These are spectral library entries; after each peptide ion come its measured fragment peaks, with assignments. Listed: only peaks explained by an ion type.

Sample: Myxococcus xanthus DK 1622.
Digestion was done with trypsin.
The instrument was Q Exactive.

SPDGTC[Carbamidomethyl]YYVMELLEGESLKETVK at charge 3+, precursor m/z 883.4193
185.092 : 32% "b2"
246.183 : 15% "y2"
300.119 : 24% "b3"
476.271 : 11% "y4"
781.278 : 17% "b7"
803.422 : 20% "y14++"
804.474 : 28% "y7"
933.510 : 50% "y8"
934.495 : 28% "y16++"
944.342 : 25% "b8"
990.545 : 100% "y9"
1043.408 : 57% "b9"
1119.593 : 90% "y10"
1174.460 : 21% "b10"
1232.681 : 64% "y11"
1303.499 : 45% "b11"
1345.752 : 19% "y12"
1474.790 : 25% "y13"
1605.840 : 20% "y14"
Probability: 0.99

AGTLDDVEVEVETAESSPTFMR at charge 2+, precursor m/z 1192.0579
175.119 : 27% "y1"
212.103 : 12% "b3-H2O"
229.119 : 5% "internal LD"
230.114 : 21% "b3"
306.160 : 12% "y2"
315.203 : 5% "a4"
325.187 : 10% "b4-H2O"
330.166 : 5% "internal TLD"
343.198 : 4% "b4"
344.147 : 11% "internal LDD"
440.214 : 18% "b5-H2O"
445.195 : 5% "internal TLDD"
458.228 : 20% "b5"
459.171 : 5% "internal DDVE"
555.239 : 34% "b6-H2O"
573.252 : 21% "b6"
634.298 : 4% "y5-NH3"
644.327 : 11% "a7"
651.329 : 45% "y5"
654.312 : 21% "b7-H2O"
672.319 : 24% "b7"
738.356 : 25% "y6"
783.355 : 25% "b8-H2O"
801.363 : 26% "b8"
825.393 : 41% "y7"
882.418 : 15% "b9-H2O"
900.438 : 18% "b9"
954.433 : 36% "y8"
1011.462 : 5% "b10-H2O"
1025.472 : 29% "y9"
1029.476 : 18% "b10"
1108.517 : 4% "y10-H2O"
1126.520 : 53% "y10"
1237.560 : 5% "y11-H2O"
1255.563 : 78% "y11"
1354.627 : 71% "y12"
1465.660 : 16% "y13-H2O"
1483.672 : 100% "y13"
1582.736 : 62% "y14"
1693.777 : 15% "y15-H2O"
1711.787 : 68% "y15"
1810.842 : 13% "y16"
1925.873 : 11% "y17"
Probability: 0.99

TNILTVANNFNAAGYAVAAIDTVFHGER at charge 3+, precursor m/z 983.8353
215.139 : 5% "internal LT"
216.098 : 100% "b2"
228.134 : 6% "internal NI"
229.094 : 3% "internal NN"
301.187 : 8% "a3"
310.213 : 5% "internal ILT-H2O"
328.223 : 3% "internal ILT"
329.182 : 62% "b3"
361.184 : 19% "y3"
424.257 : 4% "b4-H2O"
442.266 : 11% "b4"
447.198 : 4% "internal ANNF"
498.239 : 13% "y4"
525.304 : 14% "b5-H2O"
543.315 : 9% "b5"
624.372 : 14% "b6-H2O"
642.383 : 4% "b6"
645.311 : 22% "y5"
744.387 : 6% "y6"
838.927 : 3% "y16++"
845.427 : 25% "y7"
874.445 : 5% "y17++"
960.454 : 33% "y8"
1004.999 : 3% "y19++"
1005.493 : 7% "y19++ M+1"
1073.539 : 24% "y9"
1119.043 : 4% "y21++"
1119.538 : 10% "y21++ M+1"
1144.575 : 35% "y10"
1154.560 : 9% "y22++"
1155.055 : 20% "y22++ M+1"
1215.612 : 59% "y11"
1314.679 : 28% "y12"
1385.718 : 35% "y13"
1548.781 : 12% "y14"
1605.803 : 37% "y15"
1676.845 : 20% "y16"
1747.883 : 11% "y17"
1861.925 : 6% "y18"
Probability: 0.99

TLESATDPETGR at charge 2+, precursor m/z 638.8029
102.055 : 2% "immonium E"
112.087 : 3% "immonium R-NH3"
158.092 : 2% "y1-NH3"
175.119 : 23% "y1"
187.144 : 100% "a2"
215.139 : 38% "b2"
217.081 : 3% "internal ES"
232.142 : 2% "y2"
243.134 : 3% "internal LE"
326.170 : 2% "b3-H2O"
333.187 : 4% "y3"
344.182 : 3% "b3"
559.284 : 71% "y5"
674.307 : 10% "y6"
775.356 : 16% "y7"
846.390 : 8% "y8"
933.430 : 25% "y9"
1044.454 : 7% "y10-H2O"
1062.468 : 25% "y10"
Probability: 0.99

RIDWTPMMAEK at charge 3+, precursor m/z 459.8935
104.053 : 13% "immonium M"
129.102 : 84% "y1-H2O"
130.086 : 23% "y1-NH3"
147.113 : 37% "y1"
159.092 : 27% "immonium W"
258.145 : 16% "y2-H2O"
270.192 : 9% "b2"
276.153 : 12% "y2"
347.192 : 25% "y3"
353.667 : 37% "y6++"
360.141 : 20% "internal PMM"
385.219 : 100% "b3"
431.178 : 13% "internal PMMA"
478.233 : 37% "y4"
560.225 : 9% "internal PMMAE"
571.299 : 44% "b4"
609.273 : 29% "y5"
654.333 : 12% "b5-H2O"
672.345 : 21% "b5"
706.326 : 68% "y6"
Probability: 0.99